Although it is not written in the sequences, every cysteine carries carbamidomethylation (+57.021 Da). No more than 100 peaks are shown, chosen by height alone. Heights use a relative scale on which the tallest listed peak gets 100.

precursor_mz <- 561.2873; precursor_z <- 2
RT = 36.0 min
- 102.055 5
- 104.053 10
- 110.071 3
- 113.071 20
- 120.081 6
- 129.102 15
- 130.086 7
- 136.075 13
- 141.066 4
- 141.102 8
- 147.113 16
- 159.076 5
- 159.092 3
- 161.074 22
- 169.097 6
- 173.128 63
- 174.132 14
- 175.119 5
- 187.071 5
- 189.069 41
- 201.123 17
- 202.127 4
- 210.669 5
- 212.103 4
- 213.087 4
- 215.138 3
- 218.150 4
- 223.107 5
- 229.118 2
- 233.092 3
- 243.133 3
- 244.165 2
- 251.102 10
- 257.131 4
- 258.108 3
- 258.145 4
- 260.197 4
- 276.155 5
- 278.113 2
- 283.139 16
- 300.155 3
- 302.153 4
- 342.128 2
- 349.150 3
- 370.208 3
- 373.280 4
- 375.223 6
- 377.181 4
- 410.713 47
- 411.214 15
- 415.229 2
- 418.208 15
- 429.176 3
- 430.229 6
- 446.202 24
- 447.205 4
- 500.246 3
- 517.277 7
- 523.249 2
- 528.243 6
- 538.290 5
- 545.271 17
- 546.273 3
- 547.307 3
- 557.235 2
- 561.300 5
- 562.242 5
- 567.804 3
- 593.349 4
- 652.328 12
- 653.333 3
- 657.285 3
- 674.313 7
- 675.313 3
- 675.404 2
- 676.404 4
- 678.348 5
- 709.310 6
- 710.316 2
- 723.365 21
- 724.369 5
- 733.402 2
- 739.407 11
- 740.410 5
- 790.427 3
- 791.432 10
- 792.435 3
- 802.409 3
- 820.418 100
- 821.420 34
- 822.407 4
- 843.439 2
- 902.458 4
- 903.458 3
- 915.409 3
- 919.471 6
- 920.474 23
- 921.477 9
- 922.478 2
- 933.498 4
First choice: GMIPANYVEK (confidence 99%)
Mods: none | Monoisotopic mass: 1120.5587 Da | Error: +1.2 ppm | Matched intensity: 59% | Bond coverage: 8 of 9 | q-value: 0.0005 | Source protein: LIM and SH3 domain protein Lasp-like (LOC116300074, A0A6P8IDY0) | Location: 230-239 | Neutral mass: 1120.560 Da | Cleavage: one end was not made by the enzyme | Residues the ladder does not order: G1-M2
Labelled peaks: immonium E = 102.06 | immonium M = 104.05 | y1-H2O = 129.10 | y1-NH3 = 130.09 | immonium Y = 136.08 | int PA-CO = 141.10 | y1 = 147.11 | a2 = 161.07 | int PA = 169.10 | b2 = 189.07 | int VE-CO = 201.12 | int VE-CO M+1 = 202.13 | int VE = 229.12 | y2-H2O = 258.15 | y2 = 276.16 | int NY = 278.11 | int PAN = 283.14 | b3 = 302.15 | int ANY = 349.15 | y3 = 375.22 | int NYV = 377.18 | y7++ = 410.71 | y7++ M+1 = 411.21 | int PANY = 446.20 | int PANY M+1 = 447.21 | y4 = 538.29 | int PANYV = 545.27 | int PANYV M+1 = 546.27 | y5 = 652.33 | y5 M+1 = 653.33 | int PANYVE = 674.31 | int PANYVE M+1 = 675.31 | y6 = 723.37 | y6 M+1 = 724.37 | y7-H2O = 802.41 | y7 = 820.42 | y7 M+1 = 821.42 | y8 = 933.50

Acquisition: The sample was taken from Actinia fragacea. Sample conditions: extract: SDT buffer protein extract, trypsin digest. The digestion used trypsin. Mass spectrometer: Q Exactive HF.